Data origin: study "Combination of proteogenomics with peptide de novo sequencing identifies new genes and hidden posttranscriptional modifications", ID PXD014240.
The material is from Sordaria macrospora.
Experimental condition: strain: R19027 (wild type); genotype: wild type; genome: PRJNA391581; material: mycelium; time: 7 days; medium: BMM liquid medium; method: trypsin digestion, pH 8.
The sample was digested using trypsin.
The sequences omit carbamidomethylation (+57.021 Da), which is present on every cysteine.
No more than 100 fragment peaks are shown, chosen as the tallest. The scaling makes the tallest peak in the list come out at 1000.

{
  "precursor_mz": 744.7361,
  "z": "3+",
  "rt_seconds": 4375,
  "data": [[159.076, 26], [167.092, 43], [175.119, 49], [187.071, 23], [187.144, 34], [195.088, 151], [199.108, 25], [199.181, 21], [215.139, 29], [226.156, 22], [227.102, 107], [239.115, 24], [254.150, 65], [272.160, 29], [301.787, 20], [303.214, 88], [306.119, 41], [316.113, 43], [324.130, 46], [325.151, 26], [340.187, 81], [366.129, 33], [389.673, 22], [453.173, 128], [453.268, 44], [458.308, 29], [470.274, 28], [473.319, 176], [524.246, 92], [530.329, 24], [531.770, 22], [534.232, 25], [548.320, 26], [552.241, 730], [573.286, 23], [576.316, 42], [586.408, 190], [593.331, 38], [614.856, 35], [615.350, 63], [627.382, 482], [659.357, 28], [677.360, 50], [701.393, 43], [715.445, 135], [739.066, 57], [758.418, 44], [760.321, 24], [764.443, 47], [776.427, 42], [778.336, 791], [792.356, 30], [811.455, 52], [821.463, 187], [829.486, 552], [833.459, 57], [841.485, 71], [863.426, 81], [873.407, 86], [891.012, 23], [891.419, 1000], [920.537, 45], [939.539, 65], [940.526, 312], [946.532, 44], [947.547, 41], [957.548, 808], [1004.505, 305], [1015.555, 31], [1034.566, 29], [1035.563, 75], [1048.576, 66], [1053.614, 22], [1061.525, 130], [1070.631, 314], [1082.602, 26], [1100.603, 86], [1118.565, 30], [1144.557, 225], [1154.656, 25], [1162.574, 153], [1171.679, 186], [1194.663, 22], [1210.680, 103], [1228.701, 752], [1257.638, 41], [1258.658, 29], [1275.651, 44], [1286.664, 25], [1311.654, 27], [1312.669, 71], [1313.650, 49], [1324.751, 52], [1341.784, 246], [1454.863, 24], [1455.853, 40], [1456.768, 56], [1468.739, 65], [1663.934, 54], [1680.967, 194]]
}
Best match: HGEEVPELLGTIQNELGIRK 0.99
Calculated mass: 2231.1910 Da | Mass error: -2.0 ppm | Intensity explained: 79% | Observed mass: 2231.186 Da | Order not fixed by the main ion series: H1-G2, G17-I18, R19-K20
Peak identities: 159.076 GT internal; 167.092 a2; 187.071 GE internal; 187.144 TI-CO internal; 195.088 b2; 199.108 PE-CO internal; 215.139 TI internal; 227.102 PE internal; 254.150 LGT-H2O internal; 272.160 LGT internal; 303.214 y2; 306.119 b3-H2O; 316.113 GEE internal; 324.130 b3; 325.151 b6(2+); 340.187 PEL internal; 389.673 b7(2+); 453.173 b4; 453.268 PELL internal; 470.274 y8-H2O(2+); 473.319 y4; 524.246 a5; 534.232 b5-H2O; 552.241 b5; 586.408 y5; 614.856 y11(2+); 715.445 y6; 739.066 prec-NH3(3+); 760.321 b7-H2O; 778.336 b7; 829.486 y7; 863.426 a8; 873.407 b8-H2O; 891.419 b8; 939.539 y8-H2O; 940.526 y8-NH3; 946.532 y17-NH3(2+); 957.548 y8; 1004.505 b9; 1053.614 y9-NH3; 1061.525 b10; 1070.631 y9; 1144.557 b11-H2O; 1154.656 y10-NH3; 1162.574 b11; 1171.679 y10; 1210.680 y11-H2O; 1228.701 y11; 1257.638 b12-H2O; 1275.651 b12; 1324.751 y12-NH3; 1341.784 y12; 1454.863 y13; 1663.934 y15-NH3; 1680.967 y15